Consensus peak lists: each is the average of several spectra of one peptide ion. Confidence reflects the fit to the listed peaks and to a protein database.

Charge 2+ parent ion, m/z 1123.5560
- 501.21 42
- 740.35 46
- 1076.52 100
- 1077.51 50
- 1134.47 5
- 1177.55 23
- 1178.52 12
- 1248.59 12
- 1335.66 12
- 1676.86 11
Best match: TLGGGPSPDESATPAPAPAAPAASR, probable
Explained intensity: 98% | Backbone bonds with an ion: 7 of 24
Annotated peaks: y(5)+ (501.21); y(8)+ (740.35); y(12)+ (1076.52); y(12)+ M+1 (1077.51); y(13)+ (1177.55); y(13)+ M+1 (1178.52); y(14)+ (1248.59); y(15)+ (1335.66); y(18)+ (1676.86)

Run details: The sample was taken from Zea mays. Fragmentation type: HCD. Low-resolution MS/MS; allow 0.5 m/z on fragment masses.